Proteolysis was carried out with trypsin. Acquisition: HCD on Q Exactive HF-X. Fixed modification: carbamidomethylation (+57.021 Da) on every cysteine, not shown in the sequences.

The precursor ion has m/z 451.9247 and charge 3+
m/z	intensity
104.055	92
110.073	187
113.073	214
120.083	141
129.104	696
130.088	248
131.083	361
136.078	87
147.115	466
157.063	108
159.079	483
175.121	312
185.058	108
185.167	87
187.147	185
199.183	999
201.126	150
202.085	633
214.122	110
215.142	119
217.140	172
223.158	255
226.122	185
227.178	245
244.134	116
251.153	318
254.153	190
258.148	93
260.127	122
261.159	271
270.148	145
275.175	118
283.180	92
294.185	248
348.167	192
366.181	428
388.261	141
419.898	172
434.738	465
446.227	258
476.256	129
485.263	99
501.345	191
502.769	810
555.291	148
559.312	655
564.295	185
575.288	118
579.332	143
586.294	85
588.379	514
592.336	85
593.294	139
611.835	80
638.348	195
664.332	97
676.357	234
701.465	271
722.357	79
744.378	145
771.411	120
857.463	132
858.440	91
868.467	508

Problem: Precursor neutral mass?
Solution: 1352.752 Da, found by subtracting 1.00728 from the m/z and multiplying the difference by 3.

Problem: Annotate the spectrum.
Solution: 147.115: y1 +K, 294.185: y2 +F, 586.294: y4 +YE, 771.411: y6 +GK, 868.467: y7 +P, 434.738: y7++, 485.263: y8++ +T, 564.295: y10++ +TG, 227.178: b2 +LL, 129.104: y1-H2O, 130.088: y1-NH3, 476.256: y8-H2O++, 555.291: y10-H2O++, 611.835: y11-H2O++, 199.183: a2, 260.127: int. TGT, 283.180: int. PGK, 575.288: int. PGKYE, 722.357: int. PGKYEF, 120.083: immonium F, 136.078: immonium Y

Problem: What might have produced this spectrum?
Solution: LLTGTPGKYEFK (prob. 99%)

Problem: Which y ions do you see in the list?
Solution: y1, y2, y4, y6, y7, y8 and y10.